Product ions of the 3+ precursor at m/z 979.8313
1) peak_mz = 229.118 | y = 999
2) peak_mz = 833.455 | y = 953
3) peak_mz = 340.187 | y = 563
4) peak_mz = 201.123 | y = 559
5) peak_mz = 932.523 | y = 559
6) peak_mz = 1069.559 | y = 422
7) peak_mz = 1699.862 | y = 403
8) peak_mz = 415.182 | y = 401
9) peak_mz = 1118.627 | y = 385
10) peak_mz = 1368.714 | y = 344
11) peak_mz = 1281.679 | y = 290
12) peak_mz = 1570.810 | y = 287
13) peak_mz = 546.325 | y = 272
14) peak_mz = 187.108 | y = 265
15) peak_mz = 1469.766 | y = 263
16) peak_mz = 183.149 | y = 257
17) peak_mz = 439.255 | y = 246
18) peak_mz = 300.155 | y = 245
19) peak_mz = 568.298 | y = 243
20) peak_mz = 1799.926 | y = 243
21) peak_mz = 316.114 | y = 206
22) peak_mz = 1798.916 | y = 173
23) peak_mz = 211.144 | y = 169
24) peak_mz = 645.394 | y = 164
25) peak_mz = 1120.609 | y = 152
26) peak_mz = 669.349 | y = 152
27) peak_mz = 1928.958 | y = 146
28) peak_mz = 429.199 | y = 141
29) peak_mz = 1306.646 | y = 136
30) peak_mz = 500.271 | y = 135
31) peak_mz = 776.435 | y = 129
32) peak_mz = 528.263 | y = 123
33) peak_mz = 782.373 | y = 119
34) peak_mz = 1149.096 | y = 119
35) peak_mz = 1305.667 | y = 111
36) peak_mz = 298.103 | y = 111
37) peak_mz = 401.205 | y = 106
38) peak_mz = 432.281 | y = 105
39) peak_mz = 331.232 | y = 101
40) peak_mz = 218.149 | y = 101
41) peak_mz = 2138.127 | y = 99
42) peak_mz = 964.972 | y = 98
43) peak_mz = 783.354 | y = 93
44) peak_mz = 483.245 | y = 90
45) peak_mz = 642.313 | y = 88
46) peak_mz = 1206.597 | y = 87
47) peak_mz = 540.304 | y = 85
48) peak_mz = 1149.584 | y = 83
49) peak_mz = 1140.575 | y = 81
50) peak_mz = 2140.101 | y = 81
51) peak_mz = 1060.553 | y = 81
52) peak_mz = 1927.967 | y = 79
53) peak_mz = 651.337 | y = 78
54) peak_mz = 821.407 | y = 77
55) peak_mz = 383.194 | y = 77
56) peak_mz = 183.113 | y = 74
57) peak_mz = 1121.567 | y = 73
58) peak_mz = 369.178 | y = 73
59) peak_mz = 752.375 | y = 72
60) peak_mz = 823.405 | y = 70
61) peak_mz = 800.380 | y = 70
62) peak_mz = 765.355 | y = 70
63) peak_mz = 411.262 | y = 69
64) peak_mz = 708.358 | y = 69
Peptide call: VEADLNGTPIEVETTSYK[+58.0055]VGMVNTLAK (75%); another sequence or form (25%)
Measured neutral mass: 2936.472 Da
Peak annotations: 218.149 [y2 +AK], 331.232 [y3 +L], 432.281 [y4 +T], 546.325 [y5 +N], 645.394 [y6 +V], 776.435 [y7 +M], 833.455 [y8 +G], 932.523 [y9 +V], 1118.627 [y10 +K[+58.0055]], 1281.679 [y11 +Y], 1368.714 [y12 +S], 1469.766 [y13 +T], 1570.810 [y14 +T], 1699.862 [y15 +E], 1798.916 [y16 +V], 1927.967 [y17 +E], 2138.127 [y19 +PI], 1069.559 [y19++], 229.118 [b2 +VE], 300.155 [b3 +A], 415.182 [b4 +D], 528.263 [b5 +L], 642.313 [b6 +N], 800.380 [b8 +GT], 1060.553 [y19-H2O++], 782.373 [b8-H2O], 783.354 [b8-NH3], 201.123 [a2], 500.271 [a5], 183.149 [internal PI-CO], 211.144 [internal PI], 298.103 [internal EAD-H2O], 316.114 [internal EAD], 340.187 [internal PIE], 429.199 [internal EADL], 439.255 [internal PIEV], 568.298 [internal PIEVE], 669.349 [internal PIEVET], 1799.926 [y16 isotope], 1928.958 [y17 isotope]

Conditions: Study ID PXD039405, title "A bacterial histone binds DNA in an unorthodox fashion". Experimental condition: organism: Bdellovibrio bacteriovorus; material: cells; extract: whole cell extract; method: Q Exactive, HCD, 120 min gradient. Peptides were generated by digestion with trypsin. These are HCD spectra.